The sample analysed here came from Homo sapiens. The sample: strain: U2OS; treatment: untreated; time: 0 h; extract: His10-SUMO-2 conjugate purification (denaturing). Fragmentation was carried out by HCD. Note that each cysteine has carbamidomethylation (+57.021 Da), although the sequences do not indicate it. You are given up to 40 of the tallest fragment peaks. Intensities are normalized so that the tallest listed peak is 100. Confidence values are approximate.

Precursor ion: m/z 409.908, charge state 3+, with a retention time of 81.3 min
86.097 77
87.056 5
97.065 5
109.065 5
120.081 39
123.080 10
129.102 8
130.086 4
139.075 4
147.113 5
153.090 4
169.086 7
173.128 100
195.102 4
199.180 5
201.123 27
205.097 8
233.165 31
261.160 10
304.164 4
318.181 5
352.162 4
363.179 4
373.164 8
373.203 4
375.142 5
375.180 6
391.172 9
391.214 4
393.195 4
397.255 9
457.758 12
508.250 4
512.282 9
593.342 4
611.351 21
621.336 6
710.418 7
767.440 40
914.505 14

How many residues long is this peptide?
11 residues long.

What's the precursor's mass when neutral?
The neutral mass is 1226.702 Da, from (m/z − 1.00728) × 3.

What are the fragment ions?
{"86.097": "imm(L/I)", "120.081": "imm(F)", "129.102": "y1-H2O", "130.086": "y1-NH3", "147.113": "y1", "173.128": "a2", "201.123": "b2", "205.097": "internal FG", "233.165": "internal IF-CO", "261.160": "internal IF", "304.164": "internal FGV", "318.181": "internal IFG", "352.162": "internal VDH", "397.255": "y3", "457.758": "y8++", "512.282": "y4", "593.342": "y5-H2O", "611.351": "y5", "710.418": "y6", "767.440": "y7", "914.505": "y8"}

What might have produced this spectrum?
SLIFGVVDHLK - 0.99

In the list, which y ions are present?
y1, y3, y4, y5, y6, y7 and y8.

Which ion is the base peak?
m/z: 173.128 | Ion: a2 | Description: the first 2 residues (SL), charge 1+, minus CO

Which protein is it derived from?
Zinc finger protein 106 (ZNF106, Q9H2Y7), residues 1821 to 1831.

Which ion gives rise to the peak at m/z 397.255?
m/z 397.255: y3, the last 3 residues (HLK), charge 1+.